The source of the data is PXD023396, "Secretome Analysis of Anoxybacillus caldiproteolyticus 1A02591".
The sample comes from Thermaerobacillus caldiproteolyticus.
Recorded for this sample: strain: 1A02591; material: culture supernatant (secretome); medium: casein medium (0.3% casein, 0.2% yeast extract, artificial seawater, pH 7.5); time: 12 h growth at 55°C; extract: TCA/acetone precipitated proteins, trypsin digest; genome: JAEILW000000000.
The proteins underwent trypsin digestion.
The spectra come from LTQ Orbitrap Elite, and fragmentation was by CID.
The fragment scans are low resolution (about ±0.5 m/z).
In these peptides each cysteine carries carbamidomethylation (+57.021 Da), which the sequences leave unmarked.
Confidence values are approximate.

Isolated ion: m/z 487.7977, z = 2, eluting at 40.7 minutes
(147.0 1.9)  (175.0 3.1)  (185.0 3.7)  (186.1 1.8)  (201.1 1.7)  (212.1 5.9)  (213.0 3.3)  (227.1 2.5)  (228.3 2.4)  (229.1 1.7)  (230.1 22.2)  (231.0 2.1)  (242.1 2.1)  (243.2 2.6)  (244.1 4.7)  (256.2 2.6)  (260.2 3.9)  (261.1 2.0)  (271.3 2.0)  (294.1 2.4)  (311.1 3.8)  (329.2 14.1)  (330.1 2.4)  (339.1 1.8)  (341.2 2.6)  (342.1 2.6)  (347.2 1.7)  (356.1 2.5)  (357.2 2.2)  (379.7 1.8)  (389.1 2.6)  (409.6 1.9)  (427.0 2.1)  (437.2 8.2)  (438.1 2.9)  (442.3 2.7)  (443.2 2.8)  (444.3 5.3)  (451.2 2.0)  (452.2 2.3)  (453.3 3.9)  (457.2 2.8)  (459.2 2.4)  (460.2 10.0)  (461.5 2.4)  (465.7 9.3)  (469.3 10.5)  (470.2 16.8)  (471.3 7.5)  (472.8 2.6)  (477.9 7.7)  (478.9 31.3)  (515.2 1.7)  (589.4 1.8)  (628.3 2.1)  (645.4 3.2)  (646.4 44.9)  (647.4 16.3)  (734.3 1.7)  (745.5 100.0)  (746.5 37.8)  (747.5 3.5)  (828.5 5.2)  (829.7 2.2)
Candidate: TKVGELSIK
Probability: 99%
Elemental formula: C43H79N11O14
Calculated mass: 973.5808 Da
Error: +0.1 ppm
Backbone bonds with an ion: 7 of 8
From protein: Lysine--tRNA ligase (lysS, A0A7V9ZA15)
Precursor neutral mass: 973.581 Da
Order taken from the database: G4-E5
Annotation:
(147.0 1.9) [y1]  (175.0 3.1) [?]  (185.0 3.7) [?]  (186.1 1.8) [?]  (201.1 1.7) [?]  (212.1 5.9) [b2-H2O]  (213.0 3.3) [?]  (227.1 2.5) [?]  (228.3 2.4) [?]  (229.1 1.7) [?]  (230.1 22.2) [b2]  (231.0 2.1) [?]  (242.1 2.1) [y2-H2O]  (243.2 2.6) [y2-NH3]  (244.1 4.7) [?]  (256.2 2.6) [?]  (260.2 3.9) [y2]  (261.1 2.0) [?]  (271.3 2.0) [?]  (294.1 2.4) [?]  (311.1 3.8) [b3-H2O]  (329.2 14.1) [b3]  (330.1 2.4) [?]  (339.1 1.8) [?]  (341.2 2.6) [?]  (342.1 2.6) [?]  (347.2 1.7) [y3]  (356.1 2.5) [?]  (357.2 2.2) [?]  (379.7 1.8) [?]  (389.1 2.6) [?]  (409.6 1.9) [?]  (427.0 2.1) [?]  (437.2 8.2) [y8++]  (438.1 2.9) [?]  (442.3 2.7) [y4-H2O]  (443.2 2.8) [y4-NH3]  (444.3 5.3) [?]  (451.2 2.0) [?]  (452.2 2.3) [?]  (453.3 3.9) [?]  (457.2 2.8) [?]  (459.2 2.4) [?]  (460.2 10.0) [y4]  (461.5 2.4) [?]  (465.7 9.3) [?]  (469.3 10.5) [?]  (470.2 16.8) [?]  (471.3 7.5) [?]  (472.8 2.6) [?]  (477.9 7.7) [?]  (478.9 31.3) [p-H2O++]  (515.2 1.7) [?]  (589.4 1.8) [?]  (628.3 2.1) [?]  (645.4 3.2) [?]  (646.4 44.9) [y6]  (647.4 16.3) [y6 isotope]  (734.3 1.7) [?]  (745.5 100.0) [y7]  (746.5 37.8) [y7 isotope]  (747.5 3.5) [?]  (828.5 5.2) [b8]  (829.7 2.2) [?]